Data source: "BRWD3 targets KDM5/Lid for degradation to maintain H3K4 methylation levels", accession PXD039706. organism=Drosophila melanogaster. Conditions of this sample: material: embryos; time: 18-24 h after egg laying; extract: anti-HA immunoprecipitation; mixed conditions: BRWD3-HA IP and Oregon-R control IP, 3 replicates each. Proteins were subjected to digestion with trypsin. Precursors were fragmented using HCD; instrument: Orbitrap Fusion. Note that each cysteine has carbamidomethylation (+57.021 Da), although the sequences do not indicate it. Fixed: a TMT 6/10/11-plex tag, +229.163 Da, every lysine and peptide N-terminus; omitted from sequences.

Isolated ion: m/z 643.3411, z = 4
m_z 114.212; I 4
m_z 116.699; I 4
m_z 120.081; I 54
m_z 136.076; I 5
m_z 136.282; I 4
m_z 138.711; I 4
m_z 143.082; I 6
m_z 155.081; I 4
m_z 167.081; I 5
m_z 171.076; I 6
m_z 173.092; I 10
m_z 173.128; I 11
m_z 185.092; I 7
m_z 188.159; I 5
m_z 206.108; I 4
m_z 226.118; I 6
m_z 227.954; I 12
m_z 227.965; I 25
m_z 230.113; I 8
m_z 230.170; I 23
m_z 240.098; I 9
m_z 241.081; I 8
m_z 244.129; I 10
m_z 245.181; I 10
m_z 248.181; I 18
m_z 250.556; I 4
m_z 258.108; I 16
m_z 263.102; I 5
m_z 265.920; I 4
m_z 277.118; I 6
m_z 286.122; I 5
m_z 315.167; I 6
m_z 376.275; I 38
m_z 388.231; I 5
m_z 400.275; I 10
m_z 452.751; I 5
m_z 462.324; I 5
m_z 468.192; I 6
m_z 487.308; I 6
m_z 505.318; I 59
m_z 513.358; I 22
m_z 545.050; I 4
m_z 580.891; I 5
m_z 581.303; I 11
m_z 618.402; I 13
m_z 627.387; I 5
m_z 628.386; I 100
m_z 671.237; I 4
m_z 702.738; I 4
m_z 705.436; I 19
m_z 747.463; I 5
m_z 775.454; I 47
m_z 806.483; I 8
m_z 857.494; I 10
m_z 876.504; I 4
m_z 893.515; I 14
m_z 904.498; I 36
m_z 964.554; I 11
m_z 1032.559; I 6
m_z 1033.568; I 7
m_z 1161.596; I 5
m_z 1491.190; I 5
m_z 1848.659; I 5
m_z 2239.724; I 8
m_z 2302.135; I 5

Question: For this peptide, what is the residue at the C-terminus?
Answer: K = lysine.

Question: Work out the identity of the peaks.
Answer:
| m/z | ion |
|---|---|
| 376.275 | y1 |
| 505.318 | y2 |
| 618.402 | y3 |
| 705.436 | y4 |
| 806.483 | y5 |
| 893.515 | y6 |
| 964.554 | y7 |
| 400.275 | b2 |
| 513.358 | b3 |
| 628.386 | b4 |
| 775.454 | b5 |
| 904.498 | b6 |
| 1032.559 | b7 |
| 1161.596 | b8 |
| 487.308 | y2-H2O |
| 747.463 | a5 |
| 876.504 | a6 |
| 143.082 | int(AA) |
| 155.081 | int(AT-H2O) |
| 173.092 | int(AT) |
| 226.118 | int(ATA-H2O) |
| 230.113 | int(AAS) |
| 240.098 | int(EQ-H2O) |
| 244.129 | int(ATA) |
| 258.108 | int(EQ) |
| 263.102 | int(DF) |
| 277.118 | int(FE) |
| 315.167 | int(ATAA) |
| 120.081 | Imm-F |
| 230.170 | whole tag |
| 1033.568 | b7 isotope |

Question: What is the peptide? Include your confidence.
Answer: VALDFEQEMATAAASTSLEK [almost certain, 99%]

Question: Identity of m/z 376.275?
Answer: Peak m/z 376.275 -> y1: the last residue (K), charge 1+.

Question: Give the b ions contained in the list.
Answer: b2, b3, b4, b5, b6, b7 and b8.